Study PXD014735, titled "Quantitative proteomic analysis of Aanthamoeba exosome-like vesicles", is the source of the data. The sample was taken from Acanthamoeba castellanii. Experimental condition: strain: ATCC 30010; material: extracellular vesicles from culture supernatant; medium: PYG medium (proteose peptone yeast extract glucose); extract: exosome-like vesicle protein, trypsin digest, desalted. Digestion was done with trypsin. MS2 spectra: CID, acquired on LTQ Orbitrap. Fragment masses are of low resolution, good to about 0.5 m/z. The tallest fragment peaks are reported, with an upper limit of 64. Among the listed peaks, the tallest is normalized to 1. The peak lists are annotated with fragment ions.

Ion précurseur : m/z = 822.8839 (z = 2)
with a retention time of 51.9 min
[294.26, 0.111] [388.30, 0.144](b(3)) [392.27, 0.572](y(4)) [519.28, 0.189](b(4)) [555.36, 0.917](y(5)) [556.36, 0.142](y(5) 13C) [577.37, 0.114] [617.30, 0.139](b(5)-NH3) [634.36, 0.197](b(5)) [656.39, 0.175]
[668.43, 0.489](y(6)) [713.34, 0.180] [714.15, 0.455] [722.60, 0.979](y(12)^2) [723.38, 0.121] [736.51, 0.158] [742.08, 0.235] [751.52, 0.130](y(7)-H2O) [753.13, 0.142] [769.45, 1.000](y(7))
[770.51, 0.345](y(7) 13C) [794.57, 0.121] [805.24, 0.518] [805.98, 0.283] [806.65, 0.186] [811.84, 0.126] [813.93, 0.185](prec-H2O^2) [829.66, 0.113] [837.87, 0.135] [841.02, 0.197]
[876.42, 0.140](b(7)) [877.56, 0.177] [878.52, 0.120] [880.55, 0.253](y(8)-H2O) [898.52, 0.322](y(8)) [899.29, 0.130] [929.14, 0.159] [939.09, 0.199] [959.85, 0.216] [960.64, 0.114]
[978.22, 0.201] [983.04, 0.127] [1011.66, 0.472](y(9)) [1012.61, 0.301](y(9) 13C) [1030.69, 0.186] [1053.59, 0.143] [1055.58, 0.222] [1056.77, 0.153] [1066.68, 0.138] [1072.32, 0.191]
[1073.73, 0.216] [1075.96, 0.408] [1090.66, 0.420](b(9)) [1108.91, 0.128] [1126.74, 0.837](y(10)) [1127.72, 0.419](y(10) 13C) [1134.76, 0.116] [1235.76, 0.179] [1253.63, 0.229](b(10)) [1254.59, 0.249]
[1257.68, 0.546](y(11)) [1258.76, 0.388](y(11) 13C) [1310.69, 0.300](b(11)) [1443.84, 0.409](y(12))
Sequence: SNWMDLETIYGSTK
Posterior probability: 0.99
Modifications: none
Elemental formula: C72H109N17O25S
Mass error: +1.9 ppm
Matched intensity: 59%
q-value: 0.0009
Protein match: linoleate 8R-lipoxygenase (ACA1_097600, L8GJT1)
Organism: Acanthamoeba castellanii
Precursor neutral mass: 1643.753 Da
Stretches of unproven order: S1-N2, S12-K14